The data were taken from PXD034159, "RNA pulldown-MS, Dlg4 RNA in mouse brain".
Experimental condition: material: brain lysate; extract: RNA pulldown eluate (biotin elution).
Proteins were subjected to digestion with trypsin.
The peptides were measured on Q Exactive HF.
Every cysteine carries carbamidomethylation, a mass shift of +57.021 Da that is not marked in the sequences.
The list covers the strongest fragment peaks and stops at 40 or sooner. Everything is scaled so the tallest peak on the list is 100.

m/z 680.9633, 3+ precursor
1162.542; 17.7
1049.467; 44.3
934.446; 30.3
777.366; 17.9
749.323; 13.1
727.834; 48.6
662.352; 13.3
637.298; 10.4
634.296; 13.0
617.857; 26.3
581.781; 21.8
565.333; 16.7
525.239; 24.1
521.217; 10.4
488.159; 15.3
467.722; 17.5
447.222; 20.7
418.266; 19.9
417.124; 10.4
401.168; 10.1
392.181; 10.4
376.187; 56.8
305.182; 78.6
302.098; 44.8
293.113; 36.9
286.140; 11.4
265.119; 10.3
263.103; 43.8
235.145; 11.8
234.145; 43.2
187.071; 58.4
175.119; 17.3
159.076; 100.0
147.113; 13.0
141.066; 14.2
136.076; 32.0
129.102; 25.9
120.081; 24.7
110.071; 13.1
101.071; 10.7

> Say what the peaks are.
175.119 y1 +R
521.217 y4 +CGE
634.296 y5 +L
749.323 y6 +D
934.446 y8 +GK
467.722 y8²⁺
1049.467 y9 +N(+0.98)
525.239 y9²⁺
1162.542 y10 +L
581.781 y10²⁺
727.834 y12²⁺ +YE
777.366 y13²⁺ +V
187.071 b2 +DA
302.098 b3 +D
417.124 b4 +D
488.159 b5 +A
637.298 y11-H2O²⁺
159.076 a2
265.119 internal YE-CO
286.140 internal DAV
293.113 internal YE
392.181 internal VYE
401.168 internal DDAV
136.076 imm(Y)

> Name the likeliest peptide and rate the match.
* DADDAVYELN(+0.98)GKDLCGER (prob. 0.99)

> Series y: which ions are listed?
y1, y4, y5, y6, y8, y9, y10, y12 and y13.